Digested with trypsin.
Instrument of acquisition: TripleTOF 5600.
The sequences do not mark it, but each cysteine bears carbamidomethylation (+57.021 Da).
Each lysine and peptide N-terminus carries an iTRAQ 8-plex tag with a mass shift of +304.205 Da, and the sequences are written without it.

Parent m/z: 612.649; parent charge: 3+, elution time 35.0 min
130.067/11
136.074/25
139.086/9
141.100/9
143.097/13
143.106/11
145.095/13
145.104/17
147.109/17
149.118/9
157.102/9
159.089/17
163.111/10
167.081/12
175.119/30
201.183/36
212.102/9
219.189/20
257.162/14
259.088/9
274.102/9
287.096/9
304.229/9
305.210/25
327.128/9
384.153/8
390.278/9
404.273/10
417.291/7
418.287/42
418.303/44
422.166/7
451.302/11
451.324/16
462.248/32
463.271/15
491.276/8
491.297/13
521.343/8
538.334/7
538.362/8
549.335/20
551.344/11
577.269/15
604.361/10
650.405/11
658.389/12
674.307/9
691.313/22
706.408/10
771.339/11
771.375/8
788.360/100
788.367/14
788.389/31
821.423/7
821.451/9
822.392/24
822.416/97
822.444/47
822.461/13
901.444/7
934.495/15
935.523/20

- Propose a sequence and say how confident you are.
  #1 LMTGDLIPNDGMVR | 0.99

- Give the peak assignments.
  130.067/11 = none
136.074/25 = none
139.086/9 = none
141.100/9 = none
143.097/13 = none
143.106/11 = none
145.095/13 = none
145.104/17 = none
147.109/17 = none
149.118/9 = none
157.102/9 = none
159.089/17 = none
163.111/10 = none
167.081/12 = none
175.119/30 = y1
201.183/36 = none
212.102/9 = none
219.189/20 = none
257.162/14 = y2-NH3
259.088/9 = none
274.102/9 = int TGD
287.096/9 = int NDG
304.229/9 = none
305.210/25 = tag ion
327.128/9 = int PND
384.153/8 = int PNDG
390.278/9 = none
404.273/10 = none
417.291/7 = none
418.287/42 = none
418.303/44 = b1
422.166/7 = none
451.302/11 = none
451.324/16 = none
462.248/32 = y4
463.271/15 = none
491.276/8 = none
491.297/13 = none
521.343/8 = a2
538.334/7 = none
538.362/8 = none
549.335/20 = b2
551.344/11 = none
577.269/15 = y5
604.361/10 = none
650.405/11 = none
658.389/12 = none
674.307/9 = none
691.313/22 = y6
706.408/10 = none
771.339/11 = y7-NH3
771.375/8 = none
788.360/100 = none
788.367/14 = y7
788.389/31 = none
821.423/7 = none
821.451/9 = none
822.392/24 = none
822.416/97 = none
822.444/47 = b5
822.461/13 = none
901.444/7 = y8
934.495/15 = none
935.523/20 = b6